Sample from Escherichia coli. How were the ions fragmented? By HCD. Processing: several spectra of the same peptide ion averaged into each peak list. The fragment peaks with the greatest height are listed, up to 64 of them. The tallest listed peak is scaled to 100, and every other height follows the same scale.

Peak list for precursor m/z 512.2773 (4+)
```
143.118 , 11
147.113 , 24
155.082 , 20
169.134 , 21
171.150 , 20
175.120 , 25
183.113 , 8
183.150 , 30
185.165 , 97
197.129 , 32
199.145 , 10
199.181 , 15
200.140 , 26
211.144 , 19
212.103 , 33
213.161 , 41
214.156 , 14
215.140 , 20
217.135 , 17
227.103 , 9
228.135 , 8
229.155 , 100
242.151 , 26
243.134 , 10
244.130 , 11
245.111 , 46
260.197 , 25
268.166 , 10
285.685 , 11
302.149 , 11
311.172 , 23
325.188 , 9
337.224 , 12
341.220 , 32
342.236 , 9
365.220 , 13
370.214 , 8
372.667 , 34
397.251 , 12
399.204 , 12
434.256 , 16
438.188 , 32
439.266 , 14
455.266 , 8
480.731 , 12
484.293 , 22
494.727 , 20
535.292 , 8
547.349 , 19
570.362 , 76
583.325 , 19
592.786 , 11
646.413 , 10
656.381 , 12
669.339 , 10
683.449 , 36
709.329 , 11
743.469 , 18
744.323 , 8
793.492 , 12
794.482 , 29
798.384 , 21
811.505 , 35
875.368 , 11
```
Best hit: MRFHGDMLLTTPVISSLK (99%)
Modifications: none
Matched intensity: 16%
Cleavages seen: 9 of 17
Order not fixed by the main ion series: M1-D6, L9-T11
Peak identities:
| m/z | ion |
|---|---|
| 147.113 | y1 |
| 260.197 | y2 |
| 372.667 | b6^2 |
| 434.256 | y4 |
| 438.188 | b7^2 |
| 494.727 | b8^2 |
| 547.349 | y5 |
| 592.786 | b10-18^2 |
| 646.413 | y6 |
| 743.469 | y7 |
| 744.323 | b6 |
| 875.368 | b7 |